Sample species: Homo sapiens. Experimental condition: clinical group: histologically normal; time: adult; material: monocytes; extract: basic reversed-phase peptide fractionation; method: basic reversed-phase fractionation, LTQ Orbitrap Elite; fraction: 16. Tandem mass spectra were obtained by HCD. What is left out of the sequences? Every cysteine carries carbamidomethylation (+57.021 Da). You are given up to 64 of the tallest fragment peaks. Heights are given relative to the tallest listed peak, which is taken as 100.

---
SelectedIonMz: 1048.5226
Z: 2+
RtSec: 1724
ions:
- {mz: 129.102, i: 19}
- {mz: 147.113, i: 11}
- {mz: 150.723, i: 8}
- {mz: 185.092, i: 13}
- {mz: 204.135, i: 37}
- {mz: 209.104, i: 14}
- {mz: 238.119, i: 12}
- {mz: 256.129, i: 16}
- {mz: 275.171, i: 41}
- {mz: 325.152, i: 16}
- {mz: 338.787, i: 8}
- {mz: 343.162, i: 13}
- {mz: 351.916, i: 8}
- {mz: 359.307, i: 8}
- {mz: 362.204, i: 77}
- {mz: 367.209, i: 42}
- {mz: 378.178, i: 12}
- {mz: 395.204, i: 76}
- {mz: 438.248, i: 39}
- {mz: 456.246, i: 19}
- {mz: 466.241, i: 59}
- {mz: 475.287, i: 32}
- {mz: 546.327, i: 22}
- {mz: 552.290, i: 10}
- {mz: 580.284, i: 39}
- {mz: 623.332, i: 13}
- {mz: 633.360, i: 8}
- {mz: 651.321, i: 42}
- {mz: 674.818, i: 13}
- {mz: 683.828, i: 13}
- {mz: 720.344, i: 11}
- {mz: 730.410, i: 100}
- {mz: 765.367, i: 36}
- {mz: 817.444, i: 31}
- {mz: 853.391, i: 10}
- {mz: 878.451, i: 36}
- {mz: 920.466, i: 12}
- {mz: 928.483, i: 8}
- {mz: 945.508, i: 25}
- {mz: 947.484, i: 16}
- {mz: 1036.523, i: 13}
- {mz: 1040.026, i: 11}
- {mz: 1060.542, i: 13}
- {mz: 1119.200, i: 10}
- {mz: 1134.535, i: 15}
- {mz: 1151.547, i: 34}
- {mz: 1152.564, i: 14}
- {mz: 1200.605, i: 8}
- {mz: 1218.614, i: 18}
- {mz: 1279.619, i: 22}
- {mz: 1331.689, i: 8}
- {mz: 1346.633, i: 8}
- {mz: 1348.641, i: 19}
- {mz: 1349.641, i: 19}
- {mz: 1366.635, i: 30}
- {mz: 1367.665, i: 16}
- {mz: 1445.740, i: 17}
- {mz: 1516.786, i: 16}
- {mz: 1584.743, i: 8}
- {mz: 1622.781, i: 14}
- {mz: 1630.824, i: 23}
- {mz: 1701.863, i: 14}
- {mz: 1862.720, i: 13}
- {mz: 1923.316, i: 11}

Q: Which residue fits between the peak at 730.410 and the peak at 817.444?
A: Taking the difference yields 87.034, in agreement with serine (S), residue mass 87.032.

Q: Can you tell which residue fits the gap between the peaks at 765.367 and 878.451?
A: Subtraction gives 113.084, which matches the residue mass of leucine or isoleucine (L/I) (113.084).

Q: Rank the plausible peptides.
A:
1. SGLHANANLSADQSPSALSAGK, 0.99

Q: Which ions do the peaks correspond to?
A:
129.102: y_1-H2O
147.113: y_1
185.092: int(SP)
204.135: y_2
209.104: int(HA)
238.119: int(PSA-H2O)
256.129: int(PSA)
275.171: y_3
343.162: int(SPSA)
362.204: y_4
367.209: a_4
395.204: b_4
438.248: a_5
456.246: int(PSALS)
466.241: b_5
475.287: y_5
546.327: y_6
552.290: a_6
580.284: b_6
623.332: a_7
633.360: y_7
651.321: b_7
674.818: b_14-H2O++
683.828: b_14++
730.410: y_8
765.367: b_8
817.444: y_9
878.451: b_9
928.483: y_10-NH3
945.508: y_10
947.484: b_10-H2O
1036.523: b_11
1040.026: prec-NH3++
1060.542: y_11
1134.535: b_12-NH3
1151.547: b_12
1200.605: y_13-H2O
1218.614: y_13
1279.619: b_13
1331.689: y_14
1348.641: b_14-H2O
1349.641: b_14-H2O isotope
1366.635: b_14
1445.740: y_15
1516.786: y_16
1630.824: y_17
1701.863: y_18

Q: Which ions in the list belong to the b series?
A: b4, b5, b6, b7, b8, b9, b11, b12, b13 and b14.

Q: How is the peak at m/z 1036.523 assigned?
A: Identity of m/z 1036.523: b_11 - the first 11 residues (SGLHANANLSA), charge 1+.

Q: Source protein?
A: PDZ and LIM domain protein 5 (PDLIM5, Q96HC4), residues 177 to 198.

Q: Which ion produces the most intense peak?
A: Ion y_8 is the peak at m/z 730.410: the last 8 residues (PSALSAGK), charge 1+.